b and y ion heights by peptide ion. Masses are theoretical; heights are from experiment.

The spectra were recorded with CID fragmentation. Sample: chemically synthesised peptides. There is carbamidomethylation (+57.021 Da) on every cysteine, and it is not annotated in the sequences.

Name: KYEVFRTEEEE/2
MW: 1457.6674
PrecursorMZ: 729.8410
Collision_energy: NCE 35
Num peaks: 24
277.103 20 y2
292.166 90 b2
406.146 30 y3
421.208 80 b3
470.206 20 y7++
520.277 130 b4
527.272 60 b8++
535.188 20 y4
584.262 10 y9++
591.793 340 b9++
636.236 40 y5
656.314 999 b10++
665.794 200 y10++
667.345 100 b5
792.337 340 y6
823.446 160 b6
924.494 50 b7
939.405 709 y7
1038.474 589 y8
1053.536 230 b8
1167.516 799 y9
1182.579 170 b9
1311.622 60 b10
1330.580 949 y10

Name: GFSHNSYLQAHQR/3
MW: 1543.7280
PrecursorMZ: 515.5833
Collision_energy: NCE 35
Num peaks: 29
175.119 33 y1
205.097 67 b2
220.622 67 y3++
256.140 67 y4++
292.129 33 b3
303.178 216 y2
320.170 50 y5++
376.712 133 y6++
397.167 33 b7++
429.188 83 b4
440.236 599 y3
453.709 67 b8++
458.243 83 y7++
501.759 300 y8++
511.274 516 y4
543.231 50 b5
553.257 67 b10++
558.781 266 y9++
621.786 266 b11++
627.310 450 y10++
630.263 67 b6
639.332 516 y5
670.826 999 y11++
685.815 117 b12++
752.416 117 y6
793.326 200 b7
906.410 150 b8
1034.469 17 b9
1105.506 50 b10

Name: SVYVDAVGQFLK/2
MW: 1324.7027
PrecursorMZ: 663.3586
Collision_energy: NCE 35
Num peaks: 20
260.197 50 y2
350.171 280 b3
407.265 230 y3
449.239 200 b4
535.324 220 y4
564.266 90 b5
570.308 999 y10++
592.345 959 y5
619.843 10 y11++
635.304 170 b6
691.414 310 y6
734.372 270 b7
762.451 210 y7
791.393 110 b8
877.478 739 y8
919.452 130 b9
976.546 300 y9
1066.520 70 b10
1139.609 330 y10
1179.604 200 b11

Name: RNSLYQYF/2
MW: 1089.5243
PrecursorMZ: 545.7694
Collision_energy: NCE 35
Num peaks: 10
166.086 130 y1
329.150 500 y2
381.698 40 b6++
457.208 120 y3
463.230 999 b7++
471.267 150 b4
620.271 80 y4
634.331 240 b5
762.389 739 b6
925.453 509 b7

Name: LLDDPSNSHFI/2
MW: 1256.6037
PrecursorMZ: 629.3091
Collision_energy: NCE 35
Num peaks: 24
227.175 270 b2
279.170 40 y2
342.202 150 b3
401.198 100 y7++
416.229 50 y3
457.229 490 b4
458.712 20 y8++
490.228 30 b9++
503.261 90 y4
516.225 180 y9++
554.282 100 b5
563.762 370 b10++
572.767 240 y10++
617.304 50 y5
641.314 30 b6
704.336 60 y6
755.357 40 b7
801.389 979 y7
842.389 20 b8
916.416 280 y8
979.448 60 b9
1031.443 999 y9
1126.516 20 b10
1144.527 40 y10

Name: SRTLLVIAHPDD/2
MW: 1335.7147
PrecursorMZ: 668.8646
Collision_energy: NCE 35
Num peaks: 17
249.072 20 y2
346.124 509 y3
427.777 20 b8++
483.183 80 y4
496.306 200 b9++
544.832 30 b10++
554.221 110 y5
571.356 60 b5
602.346 330 b11++
625.349 30 y11++
766.373 40 y7
783.509 210 b7
854.546 440 b8
879.457 20 y8
991.605 999 b9
992.541 330 y9
1093.589 20 y10

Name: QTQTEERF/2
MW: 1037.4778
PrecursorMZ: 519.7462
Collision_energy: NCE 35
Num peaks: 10
166.086 100 y1
230.114 100 b2
322.187 300 y2
341.164 150 y5++
405.193 999 y6++
437.207 400 b7++
451.230 749 y3
580.273 549 y4
681.320 450 y5
809.379 450 y6

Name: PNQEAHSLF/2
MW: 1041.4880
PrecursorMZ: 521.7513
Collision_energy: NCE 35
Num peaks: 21
166.086 60 y1
212.103 100 b2
252.134 10 y4++
279.170 80 y2
339.154 150 b6++
340.162 230 b3
366.202 80 y3
382.670 320 b7++
416.203 360 y7++
439.212 599 b8++
469.204 220 b4
473.225 160 y8++
503.261 999 y4
540.241 100 b5
574.298 140 y5
677.300 410 b6
703.341 110 y6
764.332 120 b7
831.400 140 y7
877.416 140 b8
945.442 80 y8

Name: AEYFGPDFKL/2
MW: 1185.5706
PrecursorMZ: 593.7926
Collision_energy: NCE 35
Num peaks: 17
201.087 200 b2
260.197 170 y2
364.150 400 b3
407.265 230 y3
493.753 589 y8++
511.219 300 b4
522.292 20 y4
528.245 80 b9++
558.274 40 y9++
568.240 170 b5
619.345 290 y5
676.366 999 y6
780.320 180 b7
823.435 639 y7
927.388 320 b8
986.498 709 y8
1055.483 150 b9